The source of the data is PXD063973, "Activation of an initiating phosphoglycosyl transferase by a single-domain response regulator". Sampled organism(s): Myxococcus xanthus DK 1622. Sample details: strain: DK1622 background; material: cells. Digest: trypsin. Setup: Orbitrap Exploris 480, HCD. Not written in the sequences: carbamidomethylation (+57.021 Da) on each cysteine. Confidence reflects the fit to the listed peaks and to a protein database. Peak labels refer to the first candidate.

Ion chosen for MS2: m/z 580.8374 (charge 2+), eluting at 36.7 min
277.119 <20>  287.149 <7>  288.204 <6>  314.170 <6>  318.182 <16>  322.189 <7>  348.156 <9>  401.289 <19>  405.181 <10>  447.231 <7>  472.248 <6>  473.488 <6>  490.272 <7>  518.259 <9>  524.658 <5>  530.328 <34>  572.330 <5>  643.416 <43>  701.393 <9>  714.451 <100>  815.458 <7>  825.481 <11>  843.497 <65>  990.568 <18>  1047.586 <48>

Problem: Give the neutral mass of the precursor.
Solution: Computed: 1159.660 Da. Method: (m/z − 1.00728) × 2.

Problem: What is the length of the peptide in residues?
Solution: 10 residues long.

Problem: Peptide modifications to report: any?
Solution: Modifications to report: none.

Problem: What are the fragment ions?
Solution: 288.20 y2 +LR, 401.29 y3 +L, 530.33 y4 +E, 643.42 y5 +L, 714.45 y6 +A, 843.50 y7 +E, 990.57 y8 +F, 1047.59 y9 +G, 318.18 b3 +LGF, 518.26 b5 +EA, 825.48 y7-18, 572.33 prec-17^2+, 277.12 internal FE, 314.17 internal EAL, 348.16 internal FEA

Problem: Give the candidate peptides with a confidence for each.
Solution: LGFEALELLR (very high)

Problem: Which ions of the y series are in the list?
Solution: y2, y3, y4, y5, y6, y7, y8 and y9.